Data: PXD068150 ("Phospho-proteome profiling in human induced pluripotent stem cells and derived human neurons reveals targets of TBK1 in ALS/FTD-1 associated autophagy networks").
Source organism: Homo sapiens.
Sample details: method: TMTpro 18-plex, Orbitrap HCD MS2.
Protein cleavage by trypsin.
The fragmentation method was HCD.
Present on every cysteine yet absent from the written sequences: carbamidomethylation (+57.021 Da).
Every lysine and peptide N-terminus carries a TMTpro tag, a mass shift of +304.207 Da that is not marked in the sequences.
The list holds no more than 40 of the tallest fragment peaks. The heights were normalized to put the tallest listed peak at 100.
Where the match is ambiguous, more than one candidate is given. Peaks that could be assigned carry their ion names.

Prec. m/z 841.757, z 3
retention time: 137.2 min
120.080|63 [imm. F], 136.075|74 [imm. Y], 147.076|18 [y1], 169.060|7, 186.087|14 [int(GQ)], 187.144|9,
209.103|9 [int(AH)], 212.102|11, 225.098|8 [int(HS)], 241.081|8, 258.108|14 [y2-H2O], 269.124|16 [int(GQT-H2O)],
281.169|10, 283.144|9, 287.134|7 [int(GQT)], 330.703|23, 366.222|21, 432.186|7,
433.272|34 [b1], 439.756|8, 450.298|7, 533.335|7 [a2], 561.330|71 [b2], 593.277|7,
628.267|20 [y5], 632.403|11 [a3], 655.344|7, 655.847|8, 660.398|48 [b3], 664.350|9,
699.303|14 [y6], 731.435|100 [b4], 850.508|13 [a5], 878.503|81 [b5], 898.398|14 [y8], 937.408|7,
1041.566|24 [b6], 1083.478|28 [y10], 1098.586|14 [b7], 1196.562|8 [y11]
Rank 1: QQVAFYGQTLGQAQAHSQEQ - high
Mods: only the fixed ones
Molecular formula: C103[13C]7H168N30[15N]2O36
Calculated mass: 2522.2475 Da
Explained intensity: 82%
Cleavages seen: 13 of 19
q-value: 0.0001
Source protein: Far upstream element-binding protein 3 (FUBP3, Q96I24)
Location: 553-572
Residues the ladder does not order: Q8-T9, G11-Q12, A13-Q14, H16-E19